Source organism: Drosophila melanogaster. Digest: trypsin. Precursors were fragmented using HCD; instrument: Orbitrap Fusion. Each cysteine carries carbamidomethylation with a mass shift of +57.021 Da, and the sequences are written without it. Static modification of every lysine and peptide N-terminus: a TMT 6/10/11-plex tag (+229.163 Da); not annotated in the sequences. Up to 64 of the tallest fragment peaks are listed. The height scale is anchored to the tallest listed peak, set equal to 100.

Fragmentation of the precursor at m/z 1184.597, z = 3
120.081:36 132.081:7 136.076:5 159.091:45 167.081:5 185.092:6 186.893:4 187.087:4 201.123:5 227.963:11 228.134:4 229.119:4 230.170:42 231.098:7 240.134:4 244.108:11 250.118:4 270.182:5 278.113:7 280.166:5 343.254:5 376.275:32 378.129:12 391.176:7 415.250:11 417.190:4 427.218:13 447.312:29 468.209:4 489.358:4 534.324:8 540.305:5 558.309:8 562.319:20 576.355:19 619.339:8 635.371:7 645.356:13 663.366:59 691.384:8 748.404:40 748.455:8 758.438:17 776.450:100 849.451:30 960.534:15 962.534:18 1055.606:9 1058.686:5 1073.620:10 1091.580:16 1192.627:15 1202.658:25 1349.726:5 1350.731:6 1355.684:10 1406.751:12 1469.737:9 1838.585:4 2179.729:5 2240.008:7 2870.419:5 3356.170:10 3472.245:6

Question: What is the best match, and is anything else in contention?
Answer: ANFTLPSLEFGWFDDINYTELTGDEAK [99%]

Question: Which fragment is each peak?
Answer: 120.081 (F immonium), 136.076 (Y immonium), 159.091 (W immonium), 167.081 (internal PS-H2O), 185.092 (internal PS), 201.123 (internal SL), 228.134 (internal IN), 229.119 (internal DI), 230.170 (intact tag), 231.098 (internal TE), 244.108 (internal GW), 250.118 (internal NY-CO), 278.113 (internal NY), 280.166 (y3-NH3++), 376.275 (y1+), 378.129 (internal FDD), 391.176 (internal FGW), 415.250 (b2+), 427.218 (internal PSLE), 447.312 (y2+), 534.324 (a3+), 562.319 (b3+), 576.355 (y3+), 635.371 (a4+), 645.356 (b4-H2O+), 663.366 (b4+), 691.384 (y4+), 748.404 (y5+), 748.455 (a5+), 758.438 (b5-H2O+), 776.450 (b5+), 849.451 (y6+), 960.534 (b7+), 962.534 (y7+), 1055.606 (b8-H2O+), 1073.620 (b8+), 1091.580 (y8+), 1192.627 (y9+), 1202.658 (b9+), 1349.726 (b10+), 1350.731 (b10+ iso1), 1355.684 (y10+), 1406.751 (b11+), 1469.737 (y11+)

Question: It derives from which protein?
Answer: Uncharacterized protein, isoform C (Dmel\CG30122, E1JGL8), residues 850 to 876; the same sequence is also encoded elsewhere (other genes: 4).